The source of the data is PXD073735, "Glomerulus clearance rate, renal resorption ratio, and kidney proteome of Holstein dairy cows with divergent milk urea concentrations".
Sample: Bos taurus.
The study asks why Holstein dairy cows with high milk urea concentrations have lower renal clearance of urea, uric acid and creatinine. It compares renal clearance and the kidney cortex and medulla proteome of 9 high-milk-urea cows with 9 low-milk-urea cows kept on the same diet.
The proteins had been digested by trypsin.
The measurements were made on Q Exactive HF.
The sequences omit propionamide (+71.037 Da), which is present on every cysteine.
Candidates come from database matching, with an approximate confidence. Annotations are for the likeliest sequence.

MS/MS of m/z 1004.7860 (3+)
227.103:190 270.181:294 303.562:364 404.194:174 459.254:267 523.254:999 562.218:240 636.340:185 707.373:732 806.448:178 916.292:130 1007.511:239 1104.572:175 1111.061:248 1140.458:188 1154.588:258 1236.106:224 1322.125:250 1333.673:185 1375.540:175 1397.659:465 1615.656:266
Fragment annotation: {"523.254": "y4", "636.340": "y5", "707.373": "y6", "806.448": "y7", "1007.511": "y9", "1154.588": "y10", "1397.659": "y13", "1140.458": "b10", "1615.656": "b14", "404.194": "y3-H2O", "459.254": "y4-CH4SO", "1333.673": "y13-CH4SO", "227.103": "internal PE"}
Match: VAAPEGYDCYFDNVGGEFSNVAITQM[+15.9949]K
Estimated probability: 0.90
Modified residues: oxidation on M26
Formula: C132H194N32O45S2
Explained intensity: 67%
Backbone bonds with an ion: 8 of 26
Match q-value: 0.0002